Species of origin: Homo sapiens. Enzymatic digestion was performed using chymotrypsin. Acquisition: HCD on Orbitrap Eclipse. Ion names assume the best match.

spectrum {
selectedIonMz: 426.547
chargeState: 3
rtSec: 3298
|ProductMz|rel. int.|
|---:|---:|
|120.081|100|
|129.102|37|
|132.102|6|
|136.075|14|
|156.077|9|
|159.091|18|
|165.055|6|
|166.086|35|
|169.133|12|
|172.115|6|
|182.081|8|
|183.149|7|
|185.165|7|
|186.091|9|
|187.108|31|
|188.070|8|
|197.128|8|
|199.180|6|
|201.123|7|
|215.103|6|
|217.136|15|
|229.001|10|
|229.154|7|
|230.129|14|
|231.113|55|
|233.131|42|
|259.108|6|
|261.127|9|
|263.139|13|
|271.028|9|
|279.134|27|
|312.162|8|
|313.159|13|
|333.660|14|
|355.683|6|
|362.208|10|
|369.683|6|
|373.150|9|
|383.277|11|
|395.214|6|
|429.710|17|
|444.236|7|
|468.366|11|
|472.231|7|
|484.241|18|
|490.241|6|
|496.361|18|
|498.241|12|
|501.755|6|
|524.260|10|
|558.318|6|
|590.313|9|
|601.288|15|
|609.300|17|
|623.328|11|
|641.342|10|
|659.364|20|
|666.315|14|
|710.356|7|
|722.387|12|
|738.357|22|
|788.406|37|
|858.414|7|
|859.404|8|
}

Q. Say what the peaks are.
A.
* 166.086 = y1 +F
* 558.318 = y4 +RHV
* 659.364 = y5 +T
* 788.406 = y6 +E
* 444.236 = y7²⁺ +V
* 501.755 = y8²⁺ +D
* 259.108 = b2-NH3
* 373.150 = b3-H2O
* 858.414 = b7-H2O
* 859.404 = b7-NH3
* 429.710 = b7-H2O²⁺
* 498.241 = b8-H2O²⁺
* 395.214 = int(TRH)
* 524.260 = int(ETRH)
* 120.081 = immonium F

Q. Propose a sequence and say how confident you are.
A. QFDVETRHVF
Match confidence: 0.99

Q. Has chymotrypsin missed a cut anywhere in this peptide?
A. 1 missed: after F2.

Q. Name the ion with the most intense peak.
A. m/z 120.081 is assigned as immonium F, that is, the immonium ion of phenylalanine.

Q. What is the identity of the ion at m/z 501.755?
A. It is y8²⁺ at m/z 501.755: the last 8 residues (DVETRHVF), charge 2+.